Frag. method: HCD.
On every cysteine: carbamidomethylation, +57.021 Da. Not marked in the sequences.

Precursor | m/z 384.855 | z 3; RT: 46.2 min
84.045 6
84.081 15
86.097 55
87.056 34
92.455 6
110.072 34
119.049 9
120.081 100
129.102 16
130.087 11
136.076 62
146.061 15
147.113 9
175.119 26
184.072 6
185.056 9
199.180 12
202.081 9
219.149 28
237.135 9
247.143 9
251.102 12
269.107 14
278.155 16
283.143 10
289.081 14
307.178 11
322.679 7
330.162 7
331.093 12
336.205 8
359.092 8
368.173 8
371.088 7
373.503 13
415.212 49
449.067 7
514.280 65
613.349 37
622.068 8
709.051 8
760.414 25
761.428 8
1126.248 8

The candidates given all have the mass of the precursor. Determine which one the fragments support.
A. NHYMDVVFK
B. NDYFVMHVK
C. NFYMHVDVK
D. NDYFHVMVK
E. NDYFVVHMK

It's E: NDYFVVHMK.

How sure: 0.99
Interpreted peaks:
  120.081 Imm-F
  514.280 y(4)
  136.076 Imm-Y
  415.212 y(3)
  613.349 y(5)
  110.072 Imm-H
  87.056 a(1)
  219.149 FV-CO internal
  760.414 y(6)
  278.155 y(2)
  129.102 y(1)-H2O
  84.081 Imm-K-NH3
  269.107 HM internal
  130.087 y(1)-NH3
  307.178 y(5) 2+
  237.135 VH internal
  247.143 FV internal
  147.113 y(1)
  202.081 a(2)
  336.205 VVH internal
  368.173 VHM internal